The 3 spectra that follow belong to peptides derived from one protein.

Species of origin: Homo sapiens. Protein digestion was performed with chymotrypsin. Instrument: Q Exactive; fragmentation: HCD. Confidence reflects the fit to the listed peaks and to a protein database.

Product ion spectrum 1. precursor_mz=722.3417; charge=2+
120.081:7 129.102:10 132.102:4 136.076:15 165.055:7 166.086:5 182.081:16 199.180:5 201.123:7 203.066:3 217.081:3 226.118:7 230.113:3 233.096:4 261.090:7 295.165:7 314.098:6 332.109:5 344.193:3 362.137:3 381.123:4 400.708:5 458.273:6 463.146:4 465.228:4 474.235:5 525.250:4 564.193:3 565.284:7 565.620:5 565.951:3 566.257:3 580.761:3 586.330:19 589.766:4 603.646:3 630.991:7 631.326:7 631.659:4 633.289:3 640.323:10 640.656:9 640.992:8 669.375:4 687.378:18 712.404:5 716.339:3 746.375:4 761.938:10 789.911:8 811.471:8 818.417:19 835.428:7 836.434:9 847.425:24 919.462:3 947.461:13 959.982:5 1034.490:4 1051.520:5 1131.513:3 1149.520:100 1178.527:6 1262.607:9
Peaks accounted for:
| m/z | ion |
|---|---|
| 182.08 | y1 |
| 295.17 | y2 |
| 458.27 | b4 |
| 586.33 | b5 |
| 687.38 | b6 |
| 344.19 | b6^2 |
| 818.42 | b7 |
| 947.46 | b8 |
| 474.24 | b8^2 |
| 1034.49 | b9 |
| 1149.52 | b10 |
| 1262.61 | b11 |
| 400.71 | b7-H2O^2 |
| 465.23 | b8-H2O^2 |
| 1131.51 | b10-H2O |
| 566.26 | b10-H2O^2 |
| 919.46 | a8 |
| 203.07 | int(SD) |
| 217.08 | int(ES) |
| 230.11 | int(QT) |
| 233.10 | int(TM) |
| 261.09 | int(ME) |
| 314.10 | int(ESD-H2O) |
| 332.11 | int(ESD) |
| 362.14 | int(TME) |
| 463.15 | int(MESD) |
| 136.08 | immonium Y |
Potential peptides: {"RSTLQTMESDIY": "99%"}

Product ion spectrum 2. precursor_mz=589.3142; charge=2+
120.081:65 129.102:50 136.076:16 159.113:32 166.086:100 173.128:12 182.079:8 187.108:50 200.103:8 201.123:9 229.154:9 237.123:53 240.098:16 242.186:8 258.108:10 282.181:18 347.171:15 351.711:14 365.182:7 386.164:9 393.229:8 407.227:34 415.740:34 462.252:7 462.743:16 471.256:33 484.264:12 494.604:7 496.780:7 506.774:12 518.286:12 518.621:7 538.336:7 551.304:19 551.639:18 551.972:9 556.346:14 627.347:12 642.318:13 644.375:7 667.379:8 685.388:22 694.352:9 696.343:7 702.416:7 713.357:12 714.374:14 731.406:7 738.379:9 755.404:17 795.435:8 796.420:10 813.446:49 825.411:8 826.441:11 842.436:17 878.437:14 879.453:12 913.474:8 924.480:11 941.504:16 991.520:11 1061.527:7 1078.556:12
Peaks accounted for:
| m/z | ion |
|---|---|
| 166.09 | y1 |
| 237.12 | y2 |
| 365.18 | y3 |
| 878.44 | y7 |
| 991.52 | y8 |
| 1078.56 | y9 |
| 187.11 | b2 |
| 556.35 | b5 |
| 685.39 | b6 |
| 813.45 | b7 |
| 407.23 | b7^2 |
| 941.50 | b8 |
| 471.26 | b8^2 |
| 506.77 | b9^2 |
| 347.17 | y3-H2O |
| 1061.53 | y9-NH3 |
| 282.18 | b3-H2O |
| 538.34 | b5-H2O |
| 667.38 | b6-H2O |
| 795.44 | b7-H2O |
| 796.42 | b7-NH3 |
| 924.48 | b8-NH3 |
| 462.25 | b8-H2O^2 |
| 462.74 | b8-NH3^2 |
| 159.11 | a2 |
| 173.13 | int(SL-CO) |
| 200.10 | int(QA) |
| 201.12 | int(SL) |
| 240.10 | int(QE-H2O) |
| 242.19 | int(LK) |
| 258.11 | int(QE) |
| 386.16 | int(QEQ) |
| 120.08 | immonium F |
Potential peptides: {"VSLKQEQQAF": "99%"}

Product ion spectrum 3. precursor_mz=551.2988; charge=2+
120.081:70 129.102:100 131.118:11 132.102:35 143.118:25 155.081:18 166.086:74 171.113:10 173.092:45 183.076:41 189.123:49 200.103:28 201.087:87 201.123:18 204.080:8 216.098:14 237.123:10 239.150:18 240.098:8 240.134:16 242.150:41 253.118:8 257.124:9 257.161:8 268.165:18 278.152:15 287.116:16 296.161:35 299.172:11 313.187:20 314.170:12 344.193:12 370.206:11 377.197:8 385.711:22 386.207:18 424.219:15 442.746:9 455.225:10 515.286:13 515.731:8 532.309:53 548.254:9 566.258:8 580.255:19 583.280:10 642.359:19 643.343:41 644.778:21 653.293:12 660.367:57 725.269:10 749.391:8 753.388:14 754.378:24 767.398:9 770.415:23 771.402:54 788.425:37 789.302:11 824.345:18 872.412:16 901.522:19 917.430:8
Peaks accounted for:
| m/z | ion |
|---|---|
| 132.10 | y1 |
| 189.12 | y2 |
| 532.31 | y5 |
| 660.37 | y6 |
| 788.43 | y7 |
| 201.09 | b2 |
| 314.17 | b3 |
| 171.11 | y2-H2O |
| 299.17 | y3-H2O |
| 386.21 | y4-H2O |
| 515.29 | y5-NH3 |
| 642.36 | y6-H2O |
| 643.34 | y6-NH3 |
| 770.42 | y7-H2O |
| 771.40 | y7-NH3 |
| 385.71 | y7-H2O^2 |
| 442.75 | y8-NH3^2 |
| 183.08 | b2-H2O |
| 296.16 | b3-H2O |
| 424.22 | b4-H2O |
| 767.40 | b7-H2O |
| 173.09 | a2 |
| 216.10 | int(SQ) |
| 242.15 | int(LQ) |
| 257.12 | int(QQ) |
| 257.16 | int(QK) |
| 313.19 | int(ALQ) |
| 344.19 | int(QKS) |
| 370.21 | int(LQQ) |
Potential peptides: {"EALQQKSQGL": "99%"}

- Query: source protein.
  Cytoskeleton-associated protein 4 (CKAP4, Q07065).

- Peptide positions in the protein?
  RSTLQTMESDIY (311-322), VSLKQEQQAF (329-338), EALQQKSQGL (400-409).

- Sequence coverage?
  Coverage = 32/602 residues = 5%.